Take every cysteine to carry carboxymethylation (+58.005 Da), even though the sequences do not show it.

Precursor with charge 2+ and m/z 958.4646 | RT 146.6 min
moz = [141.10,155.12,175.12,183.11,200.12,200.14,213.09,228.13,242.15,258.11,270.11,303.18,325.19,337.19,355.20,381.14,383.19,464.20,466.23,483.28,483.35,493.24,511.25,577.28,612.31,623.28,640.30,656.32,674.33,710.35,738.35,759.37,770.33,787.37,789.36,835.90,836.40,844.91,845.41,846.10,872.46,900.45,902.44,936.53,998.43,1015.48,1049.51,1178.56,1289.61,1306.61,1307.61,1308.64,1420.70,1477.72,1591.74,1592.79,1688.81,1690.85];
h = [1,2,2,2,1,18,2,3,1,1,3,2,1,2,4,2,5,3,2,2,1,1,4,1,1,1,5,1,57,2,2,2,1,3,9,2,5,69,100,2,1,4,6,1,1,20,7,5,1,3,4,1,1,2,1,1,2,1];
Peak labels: 845.41: y14++ M+1; 844.91: y14++; 674.33: y5; 200.14: a2; 789.36: y6; 1049.51: y8; 902.44: y7; 836.40: y14-NH3++; 1178.56: y9; 640.30: PN(deam)GLQE internal; 383.19: IPN(deam)G internal; 511.25: PN(deam)GLQ internal; 1307.61: y10 M+1; 228.13: b2; 464.20: y3; 270.11: PN(deam)G internal; 1306.61: y10; 787.37: y13-H2O++; 710.35: y11++; 303.18: y2; 175.12: y1; 213.09: PN(deam) internal; 835.90: y14-H2O++; 1688.81: y14; 1591.74: y13; 325.19: b3; 577.28: y4; 242.15: LQ internal; 258.11: QE internal
Suggested sequence: NIPN(deam)GLQEFLDPLCQR
Reliability: about even
Competing matches: NIPNGLQ(deam)EFLDPLCQR [about even]
The site of the modification is ambiguous.
Protein: Afadin (AFDN, P55196); Taxon: Homo sapiens; Observed mass: 1914.915 Da

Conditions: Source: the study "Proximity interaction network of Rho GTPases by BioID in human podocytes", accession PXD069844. Sample organism: Homo sapiens. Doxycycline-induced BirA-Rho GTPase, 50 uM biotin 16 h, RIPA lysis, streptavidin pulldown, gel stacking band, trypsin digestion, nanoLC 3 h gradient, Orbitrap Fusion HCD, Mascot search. The sample: material: immortalized podocytes, streptavidin pulldown; treatment: BioID bait Rac1; genotype: nucleotide-free mutant. Enzyme used for proteolysis: trypsin. MS/MS acquired on Orbitrap Fusion.